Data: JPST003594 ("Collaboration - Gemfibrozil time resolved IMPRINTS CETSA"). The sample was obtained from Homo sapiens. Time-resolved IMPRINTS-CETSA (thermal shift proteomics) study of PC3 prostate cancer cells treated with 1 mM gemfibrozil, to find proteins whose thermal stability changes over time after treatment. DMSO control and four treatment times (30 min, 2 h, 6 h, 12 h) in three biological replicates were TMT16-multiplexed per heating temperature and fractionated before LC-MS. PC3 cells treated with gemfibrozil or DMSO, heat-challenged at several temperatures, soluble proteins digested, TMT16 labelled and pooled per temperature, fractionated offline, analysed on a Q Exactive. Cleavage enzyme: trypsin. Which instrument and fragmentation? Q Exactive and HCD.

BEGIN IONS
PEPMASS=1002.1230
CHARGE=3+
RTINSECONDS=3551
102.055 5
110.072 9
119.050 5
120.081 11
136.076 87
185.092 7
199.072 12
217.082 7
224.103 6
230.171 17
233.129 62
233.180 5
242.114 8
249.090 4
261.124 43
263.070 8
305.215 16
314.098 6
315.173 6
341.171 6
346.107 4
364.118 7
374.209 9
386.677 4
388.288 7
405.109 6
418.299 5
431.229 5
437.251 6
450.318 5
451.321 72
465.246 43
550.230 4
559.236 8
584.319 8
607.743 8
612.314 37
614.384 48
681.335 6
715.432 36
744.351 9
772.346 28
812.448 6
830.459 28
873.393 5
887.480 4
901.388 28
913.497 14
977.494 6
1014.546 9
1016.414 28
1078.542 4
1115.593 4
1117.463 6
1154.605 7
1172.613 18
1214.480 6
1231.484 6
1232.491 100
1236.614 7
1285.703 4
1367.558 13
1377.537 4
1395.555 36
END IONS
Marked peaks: immonium E at 102.055 | immonium F at 120.081 | immonium Y at 136.076 | DT-H2O internal at 199.072 | DT internal at 217.082 | YP-CO internal at 233.129 | TM[Oxidation] internal at 249.090 | YP internal at 261.124 | M[Oxidation]D internal at 263.070 | intact tag at 305.215 | TM[Oxidation]D-H2O internal at 346.107 | TM[Oxidation]D internal at 364.118 | PYL internal at 374.209 | C[Carbamidomethyl]ED internal at 405.109 | PYLG internal at 431.229 | a1 at 437.251 | y1 at 451.321 | b1 at 465.246 | a2 at 584.319 | b2 at 612.314 | y2 at 614.384 | y3 at 715.432 | a3 at 744.351 | b3 at 772.346 | y4-H2O at 812.448 | y4 at 830.459 | a4 at 873.393 | b4 at 901.388 | y5-CH4SO at 913.497 | y5 at 977.494 | y6-CH4SO at 1014.546 | b5 at 1016.414 | y6 at 1078.542 | y7-CH4SO at 1115.593 | b6 at 1117.463 | y8-CH4SO at 1172.613 | b7-H2O at 1214.480 | b7 at 1232.491 | y8 at 1236.614 | y9-CH4SO at 1285.703 | a8 at 1367.558 | b8-H2O at 1377.537 | b8 at 1395.555
Best match: [TMTpro]-C[Carbamidomethyl]FC[Carbamidomethyl]EDTDYPYLGTTM[Oxidation]DTYK[TMTpro]
Match confidence: high
Mods: a TMTpro tag on the N-terminus, carbamidomethylation on C1, carbamidomethylation on C3, oxidation on M15 and a TMTpro tag on K19
Molecular formula: C119[13C]14H196N24[15N]4O44S3
Theoretical neutral mass: 3003.3473 Da
Precursor error: -0.1 ppm
Matched intensity: 87%
Bonds covered: 15 of 18
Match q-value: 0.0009
Protein: Transferrin receptor protein 1 (TFRC, P02786)
Position in protein: 556-574
Organism: Homo sapiens
Neutral mass: 3003.347 Da
Specificity: one end was not made by the enzyme
Order not fixed by the main ion series: P9-L11, G12-T13